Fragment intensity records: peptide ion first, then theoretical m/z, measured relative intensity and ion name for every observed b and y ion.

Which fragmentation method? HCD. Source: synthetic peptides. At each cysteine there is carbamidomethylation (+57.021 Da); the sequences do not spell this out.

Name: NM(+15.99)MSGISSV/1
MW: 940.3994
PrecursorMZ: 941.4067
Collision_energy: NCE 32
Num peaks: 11
205.118 20 y2
262.086 999 b2
292.150 61 y3
393.126 302 b3
462.256 11 y5
480.158 165 b4
537.180 178 b5
549.288 34 y6
650.264 103 b6
680.328 21 y7
737.296 25 b7

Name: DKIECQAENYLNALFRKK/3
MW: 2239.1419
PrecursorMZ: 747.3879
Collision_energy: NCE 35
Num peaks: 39
147.113 278 y1
244.129 685 b2
275.208 108 y2
289.692 11 y4^2
346.234 46 y5^2
357.213 424 b3
381.753 78 y6^2
387.676 34 b6^2
423.195 51 b7^2
431.309 170 y3
438.774 141 y7^2
486.256 201 b4
487.716 49 b8^2
495.316 83 y8^2
544.737 82 b9^2
576.848 49 y9^2
578.377 396 y4
626.269 128 b10^2
633.870 63 y10^2
646.286 75 b5
691.461 406 y5
698.391 56 y11^2
733.909 74 y12^2
762.498 445 y6
774.345 104 b6
775.351 78 b13^2
797.939 58 y13^2
845.382 119 b7
876.541 999 y7
877.954 191 y14^2
942.475 241 y15^2
974.425 129 b8
989.625 308 y8
999.017 181 y16^2
1088.468 240 b9
1152.689 91 y9
1251.531 75 b10
1266.732 82 y10
1395.774 25 y11

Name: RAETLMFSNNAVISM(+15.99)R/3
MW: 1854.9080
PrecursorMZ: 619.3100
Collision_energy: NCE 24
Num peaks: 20
175.119 125 y1
322.154 40 y2
409.186 362 y3
425.218 47 b7^2
468.734 51 b8^2
504.251 50 y9^2
522.270 779 y4
571.320 321 b5
582.777 374 b10^2
618.296 999 b11^2
621.339 687 y5
692.376 245 y6
702.360 464 b6
724.372 49 b13^2
806.419 161 y7
849.429 276 b7
920.462 98 y8
936.461 93 b8
1007.494 104 y9
1050.504 78 b9

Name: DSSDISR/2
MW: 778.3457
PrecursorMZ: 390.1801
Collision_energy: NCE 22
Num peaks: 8
175.119 59 y1
203.066 273 b2
262.151 210 y2
332.667 60 y6^2
375.235 247 y3
405.125 29 b4
490.262 321 y4
577.294 999 y5

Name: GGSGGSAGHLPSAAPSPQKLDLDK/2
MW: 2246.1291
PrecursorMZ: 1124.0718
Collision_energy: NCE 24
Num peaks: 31
316.125 24 b5
375.224 94 y3
490.251 107 y4
603.335 61 y5
668.275 242 b9
731.430 44 y6
781.359 999 b10
858.968 28 y16^2
879.450 40 b20^2
887.478 91 y17^2
922.997 68 y18^2
936.964 294 b21^2
956.541 118 y8
965.444 34 b12
993.506 146 b22^2
995.024 32 y20^2
1023.534 44 y21^2
1036.481 131 b13
1051.019 843 b23^2
1067.050 57 y22^2
1107.518 355 b14
1140.626 229 y10
1211.663 125 y11
1282.700 24 y12
1291.603 96 b16
1466.785 698 y14
1516.714 24 b18
1579.869 120 y15
1716.928 26 y16
1757.893 42 b20
1872.920 44 b21

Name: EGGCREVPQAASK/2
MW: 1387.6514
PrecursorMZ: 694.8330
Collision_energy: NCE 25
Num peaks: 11
147.113 290 y1
234.145 300 y2
305.182 320 y3
376.219 308 y4
542.746 305 b10^2
578.264 302 b11^2
601.330 562 y6
630.312 750 y12^2
788.336 999 b7
1084.484 338 b10
1155.521 349 b11

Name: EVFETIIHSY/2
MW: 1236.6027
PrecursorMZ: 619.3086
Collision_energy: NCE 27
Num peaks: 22
182.081 65 y1
229.118 753 b2
269.113 153 y2
316.674 20 y5^2
367.198 9 y6^2
376.187 114 b3
406.172 915 y3
431.719 12 y7^2
485.256 4 b8^2
505.253 341 y8^2
519.256 502 y4
554.787 13 y9^2
606.277 29 b5
632.340 387 y5
719.361 14 b6
733.388 999 y6
832.445 7 b7
862.430 508 y7
969.504 17 b8
1009.499 836 y8
1056.536 7 b9
1108.567 13 y9

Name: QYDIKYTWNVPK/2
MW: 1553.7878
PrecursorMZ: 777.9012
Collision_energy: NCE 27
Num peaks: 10
244.166 999 y2
292.129 88 b2
407.156 115 b3
520.240 129 b4
648.335 100 b5
744.404 153 y6
907.467 348 y7
1035.562 210 y8
1263.673 126 y10
1311.637 177 b10

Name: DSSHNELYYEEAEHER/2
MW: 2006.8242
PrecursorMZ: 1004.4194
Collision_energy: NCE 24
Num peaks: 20
427.157 262 b4
441.220 335 y3
541.200 342 b5
570.263 243 y4
641.300 387 y5
670.243 781 b6
770.343 400 y6
783.327 716 b7
859.874 893 y13^2
899.385 559 y7
946.390 483 b8
946.906 999 y15^2
1062.449 923 y8
1109.453 331 b9
1225.512 789 y9
1238.496 223 b10
1338.596 488 y10
1467.639 301 y11
1567.618 271 b13
1581.682 334 y12

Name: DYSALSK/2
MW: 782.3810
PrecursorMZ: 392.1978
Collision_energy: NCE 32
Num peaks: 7
147.113 346 y1
234.145 857 y2
279.098 112 b2
347.229 294 y3
418.266 264 y4
505.298 999 y5
668.361 106 y6

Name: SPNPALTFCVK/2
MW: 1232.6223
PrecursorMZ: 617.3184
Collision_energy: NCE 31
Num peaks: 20
147.113 61 y1
185.092 257 b2
246.181 42 y2
299.135 62 b3
396.188 11 b4
406.212 123 y3
467.225 44 b5
468.255 265 y8^2
525.276 37 y9^2
553.280 185 y4
573.802 68 y10^2
580.309 22 b6
654.328 301 y5
681.357 12 b7
767.412 267 y6
828.425 7 b8
838.449 197 y7
935.502 999 y8
988.456 7 b9
1049.545 198 y9